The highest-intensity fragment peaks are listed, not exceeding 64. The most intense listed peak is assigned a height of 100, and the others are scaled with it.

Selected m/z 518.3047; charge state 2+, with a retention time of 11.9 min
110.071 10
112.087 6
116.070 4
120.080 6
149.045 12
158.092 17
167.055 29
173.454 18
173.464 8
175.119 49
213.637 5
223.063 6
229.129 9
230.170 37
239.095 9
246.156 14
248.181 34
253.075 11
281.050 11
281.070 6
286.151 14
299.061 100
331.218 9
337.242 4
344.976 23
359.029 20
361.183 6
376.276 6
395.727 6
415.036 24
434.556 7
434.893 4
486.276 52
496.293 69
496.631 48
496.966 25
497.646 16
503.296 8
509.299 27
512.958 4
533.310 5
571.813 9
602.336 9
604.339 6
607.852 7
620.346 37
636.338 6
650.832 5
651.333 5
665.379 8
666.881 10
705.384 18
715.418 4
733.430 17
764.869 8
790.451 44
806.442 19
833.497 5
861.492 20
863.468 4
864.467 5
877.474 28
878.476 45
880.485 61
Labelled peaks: imm R-17 at 112.087, y1-17 at 158.092, y1 at 175.119, y2-17 at 229.129, whole tag at 230.170, y2 at 246.156, y3-17 at 286.151, b1 at 331.218, y5 at 503.296, precursor-18^2+ at 509.299, b3 at 533.310, b4-18 at 602.336, y6 at 604.339, b4 at 620.346, y7 at 705.384, b5-18 at 715.418, b5 at 733.430, b6 at 790.451, a7 at 833.497, b7 at 861.492
Top candidate: (tmt)-TTTSLGAR
Chance of being right: 0.99
Calculated monoisotopic mass: 1034.5923 Da
Precursor error: +2.4 ppm
Explained intensity: 31%
Protein match: Cilia- and flagella-associated protein 46 (CFAP46, Q8IYW2)
Taxon: Homo sapiens
Stretches of unproven order: none

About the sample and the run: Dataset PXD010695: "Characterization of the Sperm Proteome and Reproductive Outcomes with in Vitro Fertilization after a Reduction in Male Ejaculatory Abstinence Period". The sample was obtained from Homo sapiens. The sample: material: sperm from semen; clinical group: normal. Proteins were subjected to digestion with trypsin. Spectra were acquired by HCD fragmentation; the instrument was Orbitrap Fusion.